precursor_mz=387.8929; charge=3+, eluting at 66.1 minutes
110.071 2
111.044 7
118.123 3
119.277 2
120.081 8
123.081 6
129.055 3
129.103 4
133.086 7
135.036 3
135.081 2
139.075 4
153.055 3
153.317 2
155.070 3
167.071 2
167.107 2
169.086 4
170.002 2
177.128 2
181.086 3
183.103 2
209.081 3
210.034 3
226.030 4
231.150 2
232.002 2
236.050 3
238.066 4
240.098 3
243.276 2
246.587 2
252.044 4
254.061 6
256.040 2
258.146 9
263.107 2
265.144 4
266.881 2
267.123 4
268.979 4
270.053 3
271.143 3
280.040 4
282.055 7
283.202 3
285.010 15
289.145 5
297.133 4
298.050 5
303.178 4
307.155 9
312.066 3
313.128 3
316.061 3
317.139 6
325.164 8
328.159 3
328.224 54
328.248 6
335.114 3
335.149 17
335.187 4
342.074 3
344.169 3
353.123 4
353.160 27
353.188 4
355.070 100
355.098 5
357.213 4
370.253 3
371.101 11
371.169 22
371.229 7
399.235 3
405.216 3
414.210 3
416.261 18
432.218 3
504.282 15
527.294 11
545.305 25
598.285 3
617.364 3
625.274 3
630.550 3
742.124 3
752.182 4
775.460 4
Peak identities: 120.08 Imm-F, 258.15 b2, 357.21 b3, 399.24 y3-NH3, 416.26 y3, 504.28 b4, 527.29 y4-H2O, 545.31 y4, 617.36 b5
Candidate: KEVFLEQRL
P(correct): 99%
PTMs: none | Molecular formula: C53H88N14O15 | Calculated mass: 1160.6554 Da | Matched intensity: 16% | Backbone bonds with an ion: 5 of 8 | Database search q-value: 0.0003 | Taxon: Homo sapiens | Order taken from the database: K1-E2, Q7-L9

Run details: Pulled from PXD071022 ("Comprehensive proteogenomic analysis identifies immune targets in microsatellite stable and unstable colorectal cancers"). Taxonomy: Homo sapiens. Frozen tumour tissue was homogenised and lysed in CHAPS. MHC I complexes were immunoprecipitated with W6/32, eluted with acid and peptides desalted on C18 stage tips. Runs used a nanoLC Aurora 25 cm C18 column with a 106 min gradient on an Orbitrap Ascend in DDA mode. Recorded for this sample: material: primary tumor tissue (colon); clinical group: colorectal adenocarcinoma; extract: HLA class I peptides (W6/32 immunoprecipitation). Data were acquired on peptides that had not been treated with a protease. Run on Orbitrap Ascend.